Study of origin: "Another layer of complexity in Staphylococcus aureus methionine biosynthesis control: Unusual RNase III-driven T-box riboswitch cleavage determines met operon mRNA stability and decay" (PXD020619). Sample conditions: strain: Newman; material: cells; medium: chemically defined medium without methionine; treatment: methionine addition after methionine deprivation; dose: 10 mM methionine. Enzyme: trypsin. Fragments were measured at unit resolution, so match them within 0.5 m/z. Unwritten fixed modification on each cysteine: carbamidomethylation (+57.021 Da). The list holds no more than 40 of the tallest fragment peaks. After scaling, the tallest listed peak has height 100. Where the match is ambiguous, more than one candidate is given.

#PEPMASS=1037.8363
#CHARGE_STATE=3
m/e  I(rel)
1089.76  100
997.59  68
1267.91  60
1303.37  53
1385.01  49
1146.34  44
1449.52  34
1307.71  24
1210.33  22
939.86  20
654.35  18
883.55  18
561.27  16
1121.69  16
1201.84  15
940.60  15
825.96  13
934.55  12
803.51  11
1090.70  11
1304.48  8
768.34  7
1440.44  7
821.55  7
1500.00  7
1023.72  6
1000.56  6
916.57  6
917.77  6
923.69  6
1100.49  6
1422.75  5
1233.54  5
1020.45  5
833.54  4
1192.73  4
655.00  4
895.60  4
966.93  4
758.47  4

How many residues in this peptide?
Residue count: 26.

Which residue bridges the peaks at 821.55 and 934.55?
The gap comes to 113.00. The residue that fits is leucine or isoleucine (L/I), residue mass 113.08.

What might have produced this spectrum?
#1 ITEYADQLLADLDDLDWPESLK[Label:13C(6)15N(2)]DMQR[Label:13C(6)15N(4)] (prob. 99%)

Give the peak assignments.
y7 = 895.60, y9 = 1121.69, y10 = 1307.71, y10^2 = 654.35, y11 = 1422.75, y13^2 = 825.96, y14^2 = 883.55, y15^2 = 939.86, y16^2 = 997.59, y18^2 = 1089.76, y19^2 = 1146.34, y20^2 = 1210.33, y21^2 = 1267.91, y22^2 = 1303.37, y23^2 = 1385.01, y23^3 = 923.69, y24^2 = 1449.52, y25^2 = 1500.00, y25^3 = 1000.56, b7 = 821.55, b8 = 934.55, b11 = 1233.54, y24-H2O^2 = 1440.44, b7-H2O = 803.51, b8-H2O = 916.57, y9^2 or b5-NH3 = 561.27

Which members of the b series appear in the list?
b7, b8 and b11.

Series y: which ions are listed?
y7, y9, y10, y11, y13, y14, y15, y16, y18, y19, y20, y21, y22, y23, y24 and y25.